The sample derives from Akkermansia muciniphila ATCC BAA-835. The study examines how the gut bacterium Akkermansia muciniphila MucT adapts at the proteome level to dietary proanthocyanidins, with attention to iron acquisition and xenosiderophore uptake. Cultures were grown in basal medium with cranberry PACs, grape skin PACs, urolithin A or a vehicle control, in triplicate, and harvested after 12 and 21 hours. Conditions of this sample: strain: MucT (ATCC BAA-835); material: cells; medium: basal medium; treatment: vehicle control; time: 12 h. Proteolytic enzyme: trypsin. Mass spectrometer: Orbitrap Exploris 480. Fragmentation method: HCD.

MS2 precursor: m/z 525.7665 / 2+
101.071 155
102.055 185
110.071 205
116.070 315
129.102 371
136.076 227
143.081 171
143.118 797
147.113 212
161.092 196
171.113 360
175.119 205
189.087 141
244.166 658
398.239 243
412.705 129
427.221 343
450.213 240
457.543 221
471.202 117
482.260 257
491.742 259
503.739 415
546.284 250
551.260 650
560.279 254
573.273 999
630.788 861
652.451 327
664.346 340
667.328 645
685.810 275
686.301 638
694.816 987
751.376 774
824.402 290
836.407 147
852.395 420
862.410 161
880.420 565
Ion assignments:
- 175.119: y1 +R
- 450.213: y3 +C(+71.04)T
- 551.260: y4 +T
- 664.346: y5 +L
- 751.376: y6 +S
- 880.420: y7 +E
- 171.113: b2 +GL
- 862.410: y7-H2O
- 482.260: b5-H2O
- 143.118: a2
- 102.055: immonium E
Top candidate: GLESLTC(+71.04)TR, 75%; else anything else, 25%